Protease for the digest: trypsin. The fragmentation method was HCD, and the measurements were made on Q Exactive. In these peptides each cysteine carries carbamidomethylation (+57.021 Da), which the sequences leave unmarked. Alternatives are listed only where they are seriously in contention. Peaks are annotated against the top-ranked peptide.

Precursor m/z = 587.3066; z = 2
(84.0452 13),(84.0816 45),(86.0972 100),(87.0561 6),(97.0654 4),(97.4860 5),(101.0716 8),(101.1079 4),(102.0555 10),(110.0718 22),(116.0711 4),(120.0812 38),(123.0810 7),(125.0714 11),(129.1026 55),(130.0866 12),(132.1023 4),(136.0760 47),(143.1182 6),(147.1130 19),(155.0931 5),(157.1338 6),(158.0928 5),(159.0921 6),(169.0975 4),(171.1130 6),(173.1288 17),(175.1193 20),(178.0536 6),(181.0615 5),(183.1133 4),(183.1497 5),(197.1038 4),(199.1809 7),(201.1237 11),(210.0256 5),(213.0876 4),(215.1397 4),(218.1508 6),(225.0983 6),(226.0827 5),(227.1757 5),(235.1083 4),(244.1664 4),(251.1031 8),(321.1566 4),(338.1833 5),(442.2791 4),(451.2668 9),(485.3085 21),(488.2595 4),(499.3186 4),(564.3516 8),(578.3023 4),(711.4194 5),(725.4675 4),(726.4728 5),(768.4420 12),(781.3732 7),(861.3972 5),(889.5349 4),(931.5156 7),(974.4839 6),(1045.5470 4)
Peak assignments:
175.1193 y1
338.1833 y2
451.2668 y3
564.3516 y4
711.4194 y5
768.4420 y6
1045.5470 y8
158.0928 y1-17
321.1566 y2-17
225.0983 b2-18
226.0827 b2-17
101.0716 a1
578.3023 precursor-18^2
199.1809 internal-IL-28
227.1757 internal-IL
84.0452 Imm-Q-17
86.0972 Imm-L/I
87.0561 Imm-N
120.0812 Imm-F
136.0760 Imm-Y
Peptide call: QNYGFILYR (50%); or QNYGFLLYR (50%)
The sequence fits with Ile and with Leu.